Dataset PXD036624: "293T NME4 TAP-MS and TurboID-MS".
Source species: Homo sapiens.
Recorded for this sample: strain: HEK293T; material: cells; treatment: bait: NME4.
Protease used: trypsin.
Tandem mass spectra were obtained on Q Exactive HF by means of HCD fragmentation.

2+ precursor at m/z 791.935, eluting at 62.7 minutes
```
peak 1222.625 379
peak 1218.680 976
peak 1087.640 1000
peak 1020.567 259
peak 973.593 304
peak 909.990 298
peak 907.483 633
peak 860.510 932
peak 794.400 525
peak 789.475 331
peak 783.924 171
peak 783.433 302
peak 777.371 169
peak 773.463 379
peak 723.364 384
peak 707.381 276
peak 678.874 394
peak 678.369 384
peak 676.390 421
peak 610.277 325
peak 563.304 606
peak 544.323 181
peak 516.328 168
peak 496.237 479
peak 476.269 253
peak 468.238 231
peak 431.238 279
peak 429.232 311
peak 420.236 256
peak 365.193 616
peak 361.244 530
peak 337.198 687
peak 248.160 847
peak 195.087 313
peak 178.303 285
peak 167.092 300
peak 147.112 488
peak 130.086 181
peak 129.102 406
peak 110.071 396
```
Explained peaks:
110.07 imm(H)
129.10 y1-H2O
130.09 y1-NH3
147.11 y1
167.09 int(GH-CO)
195.09 int(GH)
248.16 y2
337.20 a4
361.24 y3
365.19 b4
429.23 int(LLSD)
468.24 a5
476.27 y4
496.24 b5
544.32 y10++
563.30 y5
610.28 b6
676.39 y6
678.37 y12++
678.87 y12++ isotope
723.36 b7
777.37 b8-NH3
783.43 parent-NH3++
789.48 y7
794.40 b8
860.51 y8
907.48 b9
973.59 y9
1020.57 b10
1087.64 y10
1218.68 y11
1222.63 b12
Ranked matches:
1. GLGHMNIALLSDLTK, 99%
Mods: none; Formula: C69H119N19O21S; Calculated monoisotopic mass: 1581.8549 Da; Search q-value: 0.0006; Neutral mass: 1581.855 Da; Termini: one end was not made by the enzyme